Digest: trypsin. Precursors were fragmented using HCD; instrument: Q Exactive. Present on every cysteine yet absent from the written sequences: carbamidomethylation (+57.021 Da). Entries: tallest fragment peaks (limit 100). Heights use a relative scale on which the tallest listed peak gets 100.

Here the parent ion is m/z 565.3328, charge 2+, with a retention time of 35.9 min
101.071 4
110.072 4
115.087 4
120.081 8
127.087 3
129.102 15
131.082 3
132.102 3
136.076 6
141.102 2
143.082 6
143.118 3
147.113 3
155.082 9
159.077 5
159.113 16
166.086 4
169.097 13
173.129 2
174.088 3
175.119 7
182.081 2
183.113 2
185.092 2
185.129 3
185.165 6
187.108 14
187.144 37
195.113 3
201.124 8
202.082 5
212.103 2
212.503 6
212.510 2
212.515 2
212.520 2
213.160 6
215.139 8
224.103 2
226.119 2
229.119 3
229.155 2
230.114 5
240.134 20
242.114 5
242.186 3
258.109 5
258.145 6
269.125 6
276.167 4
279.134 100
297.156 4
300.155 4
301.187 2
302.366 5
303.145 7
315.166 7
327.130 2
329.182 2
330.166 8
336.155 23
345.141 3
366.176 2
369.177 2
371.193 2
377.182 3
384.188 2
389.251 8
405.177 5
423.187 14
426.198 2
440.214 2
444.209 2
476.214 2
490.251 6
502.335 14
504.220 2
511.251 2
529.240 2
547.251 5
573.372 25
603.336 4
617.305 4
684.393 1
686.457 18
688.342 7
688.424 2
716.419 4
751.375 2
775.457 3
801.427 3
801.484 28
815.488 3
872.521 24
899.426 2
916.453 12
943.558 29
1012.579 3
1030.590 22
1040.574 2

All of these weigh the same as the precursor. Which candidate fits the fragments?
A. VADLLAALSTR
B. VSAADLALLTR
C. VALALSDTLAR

Best fit: B
The b and y ions that match come to 3 for A, 14 for B and 2 for C.

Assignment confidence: secure, 99%
Fragment ions:
159.113,a2
169.097,b2-18
175.119,y1
187.108,b2
212.103,int. SAA-18
230.114,int. SAA
240.134,b3-18
258.109,int. AAD
258.145,b3
276.167,y2
300.155,int. ADL
301.187,a4
329.182,b4
345.141,int. SAAD
371.193,int. AADL
389.251,y3
426.198,b5-18
444.209,b5
502.335,y4
573.372,y5
686.457,y6
801.484,y7
872.521,y8
943.558,y9
1012.579,y10-18
1030.590,y10